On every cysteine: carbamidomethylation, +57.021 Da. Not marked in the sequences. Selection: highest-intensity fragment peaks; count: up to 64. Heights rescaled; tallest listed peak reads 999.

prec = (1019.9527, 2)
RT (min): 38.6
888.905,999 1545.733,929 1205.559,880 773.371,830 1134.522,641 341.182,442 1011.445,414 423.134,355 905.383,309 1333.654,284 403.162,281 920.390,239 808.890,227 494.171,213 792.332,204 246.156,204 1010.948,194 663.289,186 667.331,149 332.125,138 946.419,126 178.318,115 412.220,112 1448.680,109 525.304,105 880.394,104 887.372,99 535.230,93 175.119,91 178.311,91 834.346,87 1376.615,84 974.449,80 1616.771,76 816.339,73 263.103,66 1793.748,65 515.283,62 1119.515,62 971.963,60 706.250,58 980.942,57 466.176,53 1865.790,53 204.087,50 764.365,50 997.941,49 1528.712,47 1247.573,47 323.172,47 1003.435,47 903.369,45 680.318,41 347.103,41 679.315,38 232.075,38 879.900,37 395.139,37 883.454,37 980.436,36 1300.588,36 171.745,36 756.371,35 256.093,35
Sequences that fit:
#1 FDCAPDKAITQEQCEAR	0.99
Modifications: only the fixed ones
Explained intensity: 87%
Bonds covered: 14 of 16
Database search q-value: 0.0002
Protein match: Lysosomal alpha-glucosidase (GAA, P10253)
Species: Homo sapiens
Precursor neutral mass: 2037.891 Da
Stretches of unproven order: I9-T10, C14-E15
Peaks accounted for: 175.119: y1, 232.075: internal-CA, 246.156: y2, 263.103: b2, 341.182: internal-PDK, 347.103: internal-DCA, 395.139: a3, 412.220: internal-APDK, 423.134: b3, 466.176: a4, 494.171: b4, 525.304: internal-PDKAI, 535.230: y4, 663.289: y5, 667.331: y11(2+), 706.250: b6, 764.365: y13-18(2+), 773.371: y13(2+), 792.332: y6, 808.890: y14(2+), 816.339: b7-18, 834.346: b7, 879.900: y15-18(2+), 880.394: y15-17(2+), 887.372: b8-18, 888.905: y15(2+), 903.369: y7-17, 905.383: b8, 920.390: y7, 946.419: y16(2+), 1003.435: y8-18, 1010.948: prec-18(2+), 1011.445: prec-17(2+), 1119.515: b10, 1134.522: y9, 1205.559: y10, 1247.573: b11, 1333.654: y11, 1376.615: b12, 1448.680: y12, 1528.712: y13-17, 1545.733: y13, 1616.771: y14, 1793.748: b15

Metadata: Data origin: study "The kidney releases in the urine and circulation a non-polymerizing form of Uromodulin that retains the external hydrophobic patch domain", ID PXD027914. Sample source (organism): Homo sapiens. Digestion was done with trypsin. Fragmented by HCD.